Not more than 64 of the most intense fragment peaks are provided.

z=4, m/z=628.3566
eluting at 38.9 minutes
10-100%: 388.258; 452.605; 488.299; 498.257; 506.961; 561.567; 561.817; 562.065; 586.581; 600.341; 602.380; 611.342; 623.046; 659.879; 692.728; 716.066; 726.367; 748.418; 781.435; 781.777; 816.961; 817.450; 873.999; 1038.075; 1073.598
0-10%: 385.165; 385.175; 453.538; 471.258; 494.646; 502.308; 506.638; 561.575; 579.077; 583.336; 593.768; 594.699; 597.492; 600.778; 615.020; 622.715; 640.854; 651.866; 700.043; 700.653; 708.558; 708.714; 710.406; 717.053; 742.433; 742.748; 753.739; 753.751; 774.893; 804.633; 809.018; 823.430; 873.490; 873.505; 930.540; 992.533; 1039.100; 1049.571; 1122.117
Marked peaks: 388.258 [y3], 659.879 [y11^2+], 506.638 [y13^3+], 816.961 [y14^2+], 873.505 [y15^2+], 1038.075 [y18^2+], 1073.598 [y19^2+], 716.066 [y19^3+], 1122.117 [y20^2+], 748.418 [y20^3+], 561.567 [y20^4+], 781.435 [y21^3+], 385.175 [PASE internal], 498.257 [PASEL internal], 611.342 [PASELL internal], 561.817 [y20^4+ isotope], 562.065 [y20^4+ 2nd isotope]
Likeliest peptide: APVPASELLDAKILSRAQFDQLK
Confidence: good
Competing matches: -
PTMs: none | Chemical formula: C113H188N30O34 | Explained intensity: 46% | Cleavages seen: 9 of 22 | Taxon: Mus musculus | Observed mass: 2509.397 Da | Order taken from the database: A1-P2, S6-L8, A11-K12, I13-D20, Q21-K23

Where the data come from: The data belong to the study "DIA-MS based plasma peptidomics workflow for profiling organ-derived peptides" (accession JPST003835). The material is from Mus musculus. A protease was not used on the sample before the peptides were measured. The instrument in this experiment was timsTOF HT.